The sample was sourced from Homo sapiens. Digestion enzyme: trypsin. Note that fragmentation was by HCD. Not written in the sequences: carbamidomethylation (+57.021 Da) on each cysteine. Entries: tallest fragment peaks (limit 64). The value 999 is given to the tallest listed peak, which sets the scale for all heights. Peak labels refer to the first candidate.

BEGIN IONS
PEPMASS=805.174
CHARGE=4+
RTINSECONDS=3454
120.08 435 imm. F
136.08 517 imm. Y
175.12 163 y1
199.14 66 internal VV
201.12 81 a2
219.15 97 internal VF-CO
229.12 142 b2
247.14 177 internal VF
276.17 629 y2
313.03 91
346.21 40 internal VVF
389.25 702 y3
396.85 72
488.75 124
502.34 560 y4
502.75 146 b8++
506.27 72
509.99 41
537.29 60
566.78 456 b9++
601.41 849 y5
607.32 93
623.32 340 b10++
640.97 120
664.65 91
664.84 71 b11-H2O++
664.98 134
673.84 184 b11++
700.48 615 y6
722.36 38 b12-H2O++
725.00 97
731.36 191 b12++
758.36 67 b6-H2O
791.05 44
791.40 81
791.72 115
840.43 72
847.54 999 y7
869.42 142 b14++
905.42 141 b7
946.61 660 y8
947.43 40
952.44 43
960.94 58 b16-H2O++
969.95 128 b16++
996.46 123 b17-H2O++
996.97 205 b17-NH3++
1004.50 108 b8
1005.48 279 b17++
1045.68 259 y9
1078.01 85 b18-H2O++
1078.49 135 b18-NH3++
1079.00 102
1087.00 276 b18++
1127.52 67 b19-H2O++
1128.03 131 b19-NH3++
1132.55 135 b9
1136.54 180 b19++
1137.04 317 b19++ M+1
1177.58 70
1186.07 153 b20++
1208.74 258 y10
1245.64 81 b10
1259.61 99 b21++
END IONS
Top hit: VEFRPM(ox)EVQLTDFENSAYVVFVVLLTR
Confidence in the match: 0.99
Formula: C148H229N35O43S | Source protein: Glutamate--cysteine ligase catalytic subunit (GCLC, P48506) | Taxon: Homo sapiens | Measured neutral mass: 3216.667 Da | Stretches of unproven order: V1-E2, F3-E7, F13-E14, N15-S16